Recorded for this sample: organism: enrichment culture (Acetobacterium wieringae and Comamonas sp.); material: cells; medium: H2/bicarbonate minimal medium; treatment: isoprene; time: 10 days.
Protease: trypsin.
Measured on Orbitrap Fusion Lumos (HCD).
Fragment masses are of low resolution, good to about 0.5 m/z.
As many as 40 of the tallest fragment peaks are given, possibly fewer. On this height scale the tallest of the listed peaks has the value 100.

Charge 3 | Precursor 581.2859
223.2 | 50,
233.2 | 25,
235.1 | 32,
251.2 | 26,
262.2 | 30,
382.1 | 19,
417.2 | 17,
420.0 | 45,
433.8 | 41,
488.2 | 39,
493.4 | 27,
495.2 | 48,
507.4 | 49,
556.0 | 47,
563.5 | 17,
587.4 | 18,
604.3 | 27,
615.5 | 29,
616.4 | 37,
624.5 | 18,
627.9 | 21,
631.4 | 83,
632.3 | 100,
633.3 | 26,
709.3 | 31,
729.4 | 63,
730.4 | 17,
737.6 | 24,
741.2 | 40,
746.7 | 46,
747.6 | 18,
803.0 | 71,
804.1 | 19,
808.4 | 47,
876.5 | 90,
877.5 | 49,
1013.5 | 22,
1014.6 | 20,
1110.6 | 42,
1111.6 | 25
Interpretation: HIEDHPHFIQPESR
Confidence in the match: confident
Molecular formula: C77H112N24O23
Theoretical neutral mass: 1740.8332 Da
Mass error: +1.5 ppm
Matched intensity: 73%
Measured neutral mass: 1740.836 Da
Residues whose order the peaks leave open: E3-D4, P6-H7, F8-I9, P11-E12, S13-R14
Marked peaks:
b5: 632.3
y7: 876.5
y13++: 803.0
y6 or b6: 729.4
a2: 223.2
y8++ or b8++: 507.4
y7 iso1: 877.5
b4: 495.2
y9++: 556.0
y12++: 746.7
y9: 1110.6
b7++: 433.8
b12++: 741.2
y4: 488.2
y5: 616.4
y2: 262.2
y10-H2O++: 615.5
a5: 604.3
b5 iso1: 633.3
b2: 251.2
b2-H2O: 233.2
y9 iso1: 1111.6
y12-H2O++: 737.6
y8 or b8: 1013.5
b10++: 627.9
y10++: 624.5